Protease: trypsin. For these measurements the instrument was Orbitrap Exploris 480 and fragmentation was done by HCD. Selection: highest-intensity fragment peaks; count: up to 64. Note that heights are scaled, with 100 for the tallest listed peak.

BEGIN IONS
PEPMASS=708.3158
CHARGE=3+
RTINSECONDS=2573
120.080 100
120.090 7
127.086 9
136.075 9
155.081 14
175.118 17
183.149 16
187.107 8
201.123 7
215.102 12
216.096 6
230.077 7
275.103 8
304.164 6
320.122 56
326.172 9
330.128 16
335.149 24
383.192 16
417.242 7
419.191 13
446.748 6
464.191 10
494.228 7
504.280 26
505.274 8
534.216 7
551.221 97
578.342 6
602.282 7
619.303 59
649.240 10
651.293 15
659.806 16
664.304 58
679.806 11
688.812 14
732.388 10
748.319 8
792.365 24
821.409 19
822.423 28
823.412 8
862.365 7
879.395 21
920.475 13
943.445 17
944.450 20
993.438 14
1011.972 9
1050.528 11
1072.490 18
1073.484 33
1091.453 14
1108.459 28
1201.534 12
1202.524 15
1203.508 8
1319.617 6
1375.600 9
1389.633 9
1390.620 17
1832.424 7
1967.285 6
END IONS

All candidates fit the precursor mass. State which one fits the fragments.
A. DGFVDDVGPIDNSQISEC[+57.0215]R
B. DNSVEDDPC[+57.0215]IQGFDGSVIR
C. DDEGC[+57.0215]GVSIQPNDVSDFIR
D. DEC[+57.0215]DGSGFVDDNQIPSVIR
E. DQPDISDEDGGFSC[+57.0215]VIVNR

The peptide is DGFVDDVGPIDNSQISEC[+57.0215]R (A).

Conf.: 0.99
Peak labels:
120.080 Imm-F
127.086 int. GP-28
155.081 int. GP
175.118 y1
187.107 int. VD-28
201.123 int. IS
215.102 int. VD
216.096 int. SQ
230.077 int. DN
304.164 int. GFV
320.122 b3
326.172 int. PID
330.128 int. VDD
335.149 y2
383.192 int. GPID
419.191 b4
464.191 y3
534.216 b5
551.221 y4
649.240 b6
651.293 y11-17(2+)
659.806 y11(2+)
664.304 y5
679.806 y12-17(2+)
748.319 b7
792.365 y6
862.365 y7-17
879.395 y7
993.438 y8
1108.459 y9